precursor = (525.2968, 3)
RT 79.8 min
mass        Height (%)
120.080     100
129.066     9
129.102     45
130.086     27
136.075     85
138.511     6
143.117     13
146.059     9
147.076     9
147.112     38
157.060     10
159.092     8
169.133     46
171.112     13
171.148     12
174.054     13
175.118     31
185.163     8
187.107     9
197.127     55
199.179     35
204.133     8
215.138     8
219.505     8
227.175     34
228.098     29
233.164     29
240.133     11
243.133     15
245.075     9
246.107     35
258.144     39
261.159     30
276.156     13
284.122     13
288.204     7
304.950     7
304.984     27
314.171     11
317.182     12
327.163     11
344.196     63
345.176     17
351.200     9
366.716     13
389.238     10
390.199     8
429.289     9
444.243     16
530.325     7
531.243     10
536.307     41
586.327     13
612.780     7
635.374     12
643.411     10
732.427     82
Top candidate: SSAVVVDAIPVFLEK
Estimated confidence: 99%
Mods: none; Chemical formula: C73H120N16O22; Calculated mass: 1572.8763 Da; Explained intensity: 51%; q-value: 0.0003; From protein: E3 ubiquitin-protein ligase TRIP12 (Trip12, G5E870); Taxon: Mus musculus; Precursor neutral mass: 1572.869 Da
Identified fragments: F immonium 120.080; y6+ 732.427; int PVF 344.196; y1-H2O+ 129.102; y4+ 536.307; y2-H2O+ 258.144; y1+ 147.112; b3+ 246.107; b3-H2O+ 228.098; y1-NH3+ 130.086; b4+ 345.176; b5+ 444.243; y6++ 366.716; y2+ 276.156; y5+ 635.374; a4+ 317.182; b4-H2O+ 327.163; int VVD 314.171; y3+ 389.238; b2-H2O+ 157.060; a2+ 147.076; int FLE 390.199

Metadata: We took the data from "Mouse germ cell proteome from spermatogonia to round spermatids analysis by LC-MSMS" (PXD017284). The specimen is from Mus musculus. Sample details: material: male germ cells; fraction: fraction 3. Proteins were proteolysed with trypsin. Data were collected with HCD fragmentation on Q Exactive HF.